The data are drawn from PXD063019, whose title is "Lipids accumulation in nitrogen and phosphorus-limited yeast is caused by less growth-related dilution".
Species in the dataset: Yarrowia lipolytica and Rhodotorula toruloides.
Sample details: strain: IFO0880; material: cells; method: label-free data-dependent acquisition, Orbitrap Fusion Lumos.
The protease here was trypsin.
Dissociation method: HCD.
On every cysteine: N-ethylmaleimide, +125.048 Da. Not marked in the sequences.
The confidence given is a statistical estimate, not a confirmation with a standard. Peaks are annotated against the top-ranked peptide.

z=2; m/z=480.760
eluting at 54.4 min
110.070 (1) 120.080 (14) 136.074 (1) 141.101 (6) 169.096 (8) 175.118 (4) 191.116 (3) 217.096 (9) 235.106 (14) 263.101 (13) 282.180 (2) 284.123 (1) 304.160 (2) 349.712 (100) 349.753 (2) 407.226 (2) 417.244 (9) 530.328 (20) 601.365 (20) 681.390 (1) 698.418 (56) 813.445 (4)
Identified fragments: 175.118 is y1, 304.160 is y2, 417.244 is y3, 530.328 is y4, 601.365 is y5, 698.418 is y6, 349.712 is y6++, 813.445 is y7, 407.226 is y7++, 263.101 is b2, 681.390 is y6-NH3, 235.106 is a2, 141.101 is internal-PA-CO, 169.096 is internal-PA, 282.180 is internal-PAL, 284.123 is internal-DPA, 120.080 is imm(F)
Top hit: FDPALLER [0.99]
Modifications: none
Chemical formula: C44H69N11O13
Monoisotopic mass: 959.5076 Da
Explained intensity: 94%
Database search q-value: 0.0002
Order not shown by the fragments: none